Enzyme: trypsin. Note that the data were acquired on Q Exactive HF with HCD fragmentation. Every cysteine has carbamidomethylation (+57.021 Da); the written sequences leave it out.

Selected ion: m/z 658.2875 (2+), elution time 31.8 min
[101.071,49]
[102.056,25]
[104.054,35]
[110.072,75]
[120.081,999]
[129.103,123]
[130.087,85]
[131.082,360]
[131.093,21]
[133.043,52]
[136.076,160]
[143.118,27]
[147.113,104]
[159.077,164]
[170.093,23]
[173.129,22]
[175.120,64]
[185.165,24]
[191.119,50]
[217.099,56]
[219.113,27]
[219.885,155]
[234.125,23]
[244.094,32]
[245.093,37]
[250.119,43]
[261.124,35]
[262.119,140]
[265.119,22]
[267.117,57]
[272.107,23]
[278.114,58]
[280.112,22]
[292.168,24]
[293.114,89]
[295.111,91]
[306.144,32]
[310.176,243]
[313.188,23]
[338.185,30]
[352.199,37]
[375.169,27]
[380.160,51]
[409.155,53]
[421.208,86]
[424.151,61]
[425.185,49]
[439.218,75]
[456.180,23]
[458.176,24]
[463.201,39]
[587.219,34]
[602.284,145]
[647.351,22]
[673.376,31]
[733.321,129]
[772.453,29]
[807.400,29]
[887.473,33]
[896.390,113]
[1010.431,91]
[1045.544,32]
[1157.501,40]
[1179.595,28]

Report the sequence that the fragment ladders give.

Charge 2+ and m/z 658.2875 put the neutral mass of the precursor at 1314.560 Da.

Start at 19.018 (water plus a proton) and follow the y series from the C-terminus:
y1 147.113: +128.095 = K
y2 310.176: +163.063 = Y
y3 439.218: +129.042 = E
y4 602.284: +163.066 = Y
y5 733.321: +131.037 = M
y6 896.390: +163.069 = Y
y7 1010.431: +114.041 = N
y8 1157.501: +147.070 = F
Gap between the last y ion and the whole peptide (MH+): 158.07 = possibly A + S, or G + T

b-ion series, N-terminus onward, starting at 1.007 (a proton):
b2 159.077: +158.070 = possibly A + S, or G + T
b3 306.144: +147.067 = F

These singly charged ions give only part of the sequence: <158.070>FNYMYEYK.

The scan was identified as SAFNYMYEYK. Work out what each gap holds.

158.070: SA, 158.069 by calculation
Whole peptide: calculated 1314.559 Da, measured 1314.560.

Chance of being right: 0.99
Peaks accounted for:
102.056	immonium E
104.054	immonium M
120.081	immonium F
129.103	y1-18
130.087	y1-17
131.082	a2
136.076	immonium Y
147.113	y1
159.077	b2
191.119	internal AF-28
219.113	internal AF
234.125	internal FN-28
250.119	internal NY-28
262.119	internal FN
265.119	internal YE-28
267.117	internal YM-28
278.114	internal NY
292.168	y2-18
293.114	internal YE
295.111	internal YM
306.144	b3
310.176	y2
409.155	internal NYM
421.208	y3-18
424.151	internal MYE
425.185	internal FNY
439.218	y3
456.180	internal YEY
458.176	internal YMY
587.219	internal YMYE
602.284	y4
733.321	y5
896.390	y6
1010.431	y7
1157.501	y8